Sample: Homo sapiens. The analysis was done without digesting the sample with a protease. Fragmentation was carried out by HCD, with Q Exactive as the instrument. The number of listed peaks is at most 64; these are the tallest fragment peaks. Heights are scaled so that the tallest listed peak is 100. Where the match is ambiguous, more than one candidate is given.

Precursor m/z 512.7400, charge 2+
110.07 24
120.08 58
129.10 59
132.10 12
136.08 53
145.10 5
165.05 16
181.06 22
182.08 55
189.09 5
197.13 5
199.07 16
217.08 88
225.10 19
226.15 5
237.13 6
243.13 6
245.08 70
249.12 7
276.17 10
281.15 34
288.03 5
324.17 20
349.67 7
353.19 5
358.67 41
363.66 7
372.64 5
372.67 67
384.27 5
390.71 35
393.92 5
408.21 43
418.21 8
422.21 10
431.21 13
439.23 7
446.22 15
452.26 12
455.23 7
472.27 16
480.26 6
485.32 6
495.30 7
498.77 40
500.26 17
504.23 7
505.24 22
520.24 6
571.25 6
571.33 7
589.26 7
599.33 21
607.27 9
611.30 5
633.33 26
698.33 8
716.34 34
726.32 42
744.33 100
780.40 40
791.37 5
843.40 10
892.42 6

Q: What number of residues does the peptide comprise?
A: Residues: 8.

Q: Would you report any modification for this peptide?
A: No, there is none to report.

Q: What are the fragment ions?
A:
182.08,y1+
281.15,y2+
418.21,y3+
505.24,y4+
633.33,y5+
780.40,y6+
390.71,y6++
245.08,b2+
520.24,b4+
607.27,b5+
744.33,b6+
372.67,b6++
843.40,b7+
422.21,b7++
892.42,y7-NH3+
446.22,y7-H2O++
589.26,b5-H2O+
726.32,b6-H2O+
363.66,b6-H2O++
217.08,a2+
716.34,a6+
504.23,p-NH3++
225.10,internal-SH
237.13,internal-HV
276.17,internal-FK
324.17,internal-SHV
353.19,internal-KSH
452.26,internal-KSHV
500.26,internal-FKSH
110.07,immonium H
120.08,immonium F
136.08,immonium Y

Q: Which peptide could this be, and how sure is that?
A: DEFKSHVY (99%)

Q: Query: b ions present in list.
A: b2, b4, b5, b6 and b7.